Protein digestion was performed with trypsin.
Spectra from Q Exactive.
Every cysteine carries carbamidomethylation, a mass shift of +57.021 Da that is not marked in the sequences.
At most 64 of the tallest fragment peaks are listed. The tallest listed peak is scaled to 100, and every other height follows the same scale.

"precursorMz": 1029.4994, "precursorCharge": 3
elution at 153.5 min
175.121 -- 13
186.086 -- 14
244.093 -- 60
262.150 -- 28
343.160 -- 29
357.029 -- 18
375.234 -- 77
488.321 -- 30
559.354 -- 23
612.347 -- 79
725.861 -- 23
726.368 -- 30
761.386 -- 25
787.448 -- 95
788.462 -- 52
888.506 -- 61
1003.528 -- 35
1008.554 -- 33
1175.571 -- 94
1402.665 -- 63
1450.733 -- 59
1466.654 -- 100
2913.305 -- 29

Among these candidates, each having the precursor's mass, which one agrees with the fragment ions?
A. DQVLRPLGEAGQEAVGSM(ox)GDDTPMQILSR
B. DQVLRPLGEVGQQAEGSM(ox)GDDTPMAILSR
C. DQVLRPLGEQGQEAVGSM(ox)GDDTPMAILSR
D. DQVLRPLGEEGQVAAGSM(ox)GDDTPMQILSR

C, which is DQVLRPLGEQGQEAVGSM(ox)GDDTPMAILSR. Looking at matched b and y ions, we get 10 for A, 14 for B, 17 for C and 10 for D.

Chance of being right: 0.99
Fragment ions:
175.12: y1
186.09: internal QG
244.09: b2
262.15: y2
343.16: b3
375.23: y3
488.32: y4
559.35: y5
612.35: b5
725.86: b13++
726.37: b13++ isotope
761.39: b14++
787.45: y7
888.51: y8
1003.53: y9
1008.55: b9
1175.57: y11
1402.67: y14-CH4SO
1450.73: b13
1466.65: y14